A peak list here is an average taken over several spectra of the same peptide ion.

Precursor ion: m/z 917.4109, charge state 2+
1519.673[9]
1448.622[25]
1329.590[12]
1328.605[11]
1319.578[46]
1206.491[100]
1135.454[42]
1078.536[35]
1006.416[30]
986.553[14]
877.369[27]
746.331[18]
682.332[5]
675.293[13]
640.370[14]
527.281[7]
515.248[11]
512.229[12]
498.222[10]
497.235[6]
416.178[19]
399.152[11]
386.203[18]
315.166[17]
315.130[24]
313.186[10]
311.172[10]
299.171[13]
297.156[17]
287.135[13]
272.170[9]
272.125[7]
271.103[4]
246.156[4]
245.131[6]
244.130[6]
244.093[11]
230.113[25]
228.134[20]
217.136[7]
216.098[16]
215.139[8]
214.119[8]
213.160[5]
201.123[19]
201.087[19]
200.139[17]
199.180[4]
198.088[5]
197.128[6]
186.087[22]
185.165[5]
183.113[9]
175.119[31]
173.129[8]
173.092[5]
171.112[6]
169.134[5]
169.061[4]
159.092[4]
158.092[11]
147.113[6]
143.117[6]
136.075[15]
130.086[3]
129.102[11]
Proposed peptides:
  VTNAEIAEEMAYCYAR (prob. 0.99)
Mods: none
Formula: C78H120N20O27S2
Monoisotopic mass: 1832.8073 Da
Residues the ladder does not order: V1-T2, C13-Y14
Fragment assignments: 175.119 y1, 246.156 y2, 512.229 y4, 675.293 y5, 746.331 y6, 877.369 y7, 1006.416 y8, 1135.454 y9, 1206.491 y10, 1319.578 y11, 1448.622 y12, 201.123 b2, 315.166 b3, 386.203 b4, 515.248 b5, 158.092 y1-NH3, 183.113 b2-H2O, 297.156 b3-H2O, 497.235 b5-H2O, 498.222 b5-NH3, 173.129 a2, 173.092 int(AE-CO), 186.087 int(NA), 198.088 int(TN-H2O), 201.087 int(AE), 216.098 int(TN), 287.135 int(TNA), 315.130 int(NAE), 416.178 int(TNAE), 136.075 immonium Y

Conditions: The material is from Escherichia coli. Fragmentation was done with HCD.